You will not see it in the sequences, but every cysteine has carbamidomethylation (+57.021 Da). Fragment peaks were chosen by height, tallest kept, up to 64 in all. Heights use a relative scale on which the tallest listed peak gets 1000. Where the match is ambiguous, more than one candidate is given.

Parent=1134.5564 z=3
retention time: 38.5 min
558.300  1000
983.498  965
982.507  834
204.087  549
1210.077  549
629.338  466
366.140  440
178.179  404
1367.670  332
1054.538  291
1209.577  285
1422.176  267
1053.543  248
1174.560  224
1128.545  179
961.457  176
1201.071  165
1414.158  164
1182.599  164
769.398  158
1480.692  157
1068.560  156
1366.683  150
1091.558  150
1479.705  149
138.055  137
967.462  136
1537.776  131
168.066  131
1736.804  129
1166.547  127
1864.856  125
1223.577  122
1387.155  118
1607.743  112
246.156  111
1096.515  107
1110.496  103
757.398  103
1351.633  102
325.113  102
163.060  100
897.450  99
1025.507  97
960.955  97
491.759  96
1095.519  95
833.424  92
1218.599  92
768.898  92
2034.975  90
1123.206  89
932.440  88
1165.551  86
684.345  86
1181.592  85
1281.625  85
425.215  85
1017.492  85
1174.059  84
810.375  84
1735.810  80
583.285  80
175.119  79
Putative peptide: QPQTQQQQQQQQQQQGLGQQAPQ[Deamidated]QAPSQAR at M+1 0.90
Formula: C137H222N50O52
Theoretical neutral mass: 3399.6264 Da
Matched intensity: 47%
Protein: Protein bassoon (Bsn, O88737)
Residues: 3784-3813
Taxon: Mus musculus
Fragment ions:
175.119 y1+
246.156 y2+
425.215 int. QQAP
558.300 y5+
583.285 b5+
629.338 y6+
684.345 y13++
757.398 y7+
769.398 y15++
833.424 y16++
897.450 y17++
967.462 b8+
983.498 y9+
1025.507 y19++
1054.538 y10+
1095.519 b9+
1096.515 b9+ isotope
1128.545 parent-NH3+++
1165.551 y11-NH3+
1166.547 y11-NH3+ isotope
1182.599 y11+
1223.577 b10+
1281.625 y23++
1351.633 b11+
1367.670 y13+
1479.705 b12+
1537.776 y15+
1607.743 b13+
1735.810 b14+
1736.804 b14+ isotope

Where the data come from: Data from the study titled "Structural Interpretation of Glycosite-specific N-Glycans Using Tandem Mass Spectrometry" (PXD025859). Sample conditions: organism: Mus musculus; material: brain; treatment: hexosaminidase. Enzyme used for proteolysis: trypsin. Note that the data were acquired on Orbitrap Fusion Lumos with HCD fragmentation.